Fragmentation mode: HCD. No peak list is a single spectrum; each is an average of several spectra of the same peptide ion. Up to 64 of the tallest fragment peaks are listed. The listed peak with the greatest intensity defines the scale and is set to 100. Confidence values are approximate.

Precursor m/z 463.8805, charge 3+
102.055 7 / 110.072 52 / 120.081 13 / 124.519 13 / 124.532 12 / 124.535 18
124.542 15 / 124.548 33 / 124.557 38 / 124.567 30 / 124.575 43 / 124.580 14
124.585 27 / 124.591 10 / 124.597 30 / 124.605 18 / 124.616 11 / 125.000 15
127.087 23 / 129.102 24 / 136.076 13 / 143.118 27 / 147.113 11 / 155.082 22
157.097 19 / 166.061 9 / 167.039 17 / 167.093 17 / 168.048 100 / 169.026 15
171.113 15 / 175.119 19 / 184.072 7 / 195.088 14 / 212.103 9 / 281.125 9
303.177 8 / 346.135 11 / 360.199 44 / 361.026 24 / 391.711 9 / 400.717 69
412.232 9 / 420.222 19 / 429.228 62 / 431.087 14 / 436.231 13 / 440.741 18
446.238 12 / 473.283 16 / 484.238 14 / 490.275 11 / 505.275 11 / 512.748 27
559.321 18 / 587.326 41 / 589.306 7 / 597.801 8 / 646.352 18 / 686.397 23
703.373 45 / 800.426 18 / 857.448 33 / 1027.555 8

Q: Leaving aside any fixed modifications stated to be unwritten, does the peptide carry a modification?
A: Yes. The peptide carries the following: phosphorylation on S2.

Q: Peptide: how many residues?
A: Number of residues: 13.

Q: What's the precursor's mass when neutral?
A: 1388.620 Da; that is (m/z − 1.00728) times 3.

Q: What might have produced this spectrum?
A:
1) NS[+79.9663]EVGHVNLGAGR: 0.99

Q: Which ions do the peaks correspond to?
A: 102.055: imm. E; 110.072: imm. H; 175.119: y1; 184.072: b2-98; 303.177: y3; 360.199: y4; 412.232: y8^2; 440.741: y9^2; 473.283: y5; 490.275: y10^2; 587.326: y6; 589.306: y12-98^2; 686.397: y7

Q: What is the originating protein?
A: 2,3-bisphosphoglycerate-independent phosphoglycerate mutase (gpmI, P37689), residues 63 to 75.

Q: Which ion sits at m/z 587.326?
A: m/z 587.326 represents y6, namely the last 6 residues (NLGAGR), charge 1+.

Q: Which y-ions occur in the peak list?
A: y1, y3, y4, y5, y6, y7, y8, y9 and y10.